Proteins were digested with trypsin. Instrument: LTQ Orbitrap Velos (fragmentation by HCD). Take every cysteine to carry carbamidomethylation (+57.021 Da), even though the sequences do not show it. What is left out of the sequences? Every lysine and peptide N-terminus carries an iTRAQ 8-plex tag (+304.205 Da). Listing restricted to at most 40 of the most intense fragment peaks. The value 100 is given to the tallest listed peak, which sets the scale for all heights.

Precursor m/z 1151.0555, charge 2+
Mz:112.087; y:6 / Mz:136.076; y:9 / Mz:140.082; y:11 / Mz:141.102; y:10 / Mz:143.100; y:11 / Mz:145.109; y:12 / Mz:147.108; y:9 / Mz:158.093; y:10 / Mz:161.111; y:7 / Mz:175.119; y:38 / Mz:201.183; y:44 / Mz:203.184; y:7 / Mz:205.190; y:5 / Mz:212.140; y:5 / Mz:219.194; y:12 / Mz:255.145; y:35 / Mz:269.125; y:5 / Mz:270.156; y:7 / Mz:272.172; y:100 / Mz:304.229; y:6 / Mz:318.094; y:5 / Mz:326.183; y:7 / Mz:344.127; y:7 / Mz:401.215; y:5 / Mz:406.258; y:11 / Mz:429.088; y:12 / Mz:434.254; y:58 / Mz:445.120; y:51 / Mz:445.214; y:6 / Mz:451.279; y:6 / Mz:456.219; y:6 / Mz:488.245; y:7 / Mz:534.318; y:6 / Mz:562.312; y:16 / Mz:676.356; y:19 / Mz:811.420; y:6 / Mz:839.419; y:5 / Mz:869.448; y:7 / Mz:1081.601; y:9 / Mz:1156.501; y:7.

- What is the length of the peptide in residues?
  17 residues in total.

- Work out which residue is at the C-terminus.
  Arginine, i.e. R.

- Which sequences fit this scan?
  EQNYSDDVLANM[Oxidation]ISEPR
Confidence: confident
Also possible: n/a

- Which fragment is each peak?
  - imm R-NH3, 112.09
- imm Y, 136.08
- y1-NH3, 158.09
- y1, 175.12
- y2-NH3, 255.15
- y2, 272.17
- int. SDD, 318.09
- y3, 401.22
- a1, 406.26
- b1, 434.25
- y4, 488.25
- a2, 534.32
- b2, 562.31
- b3, 676.36
- a4, 811.42
- b4, 839.42
- y8-CH4SO, 869.45
- y10-CH4SO, 1081.60
- b7, 1156.50

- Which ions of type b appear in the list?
  b1, b2, b3, b4 and b7.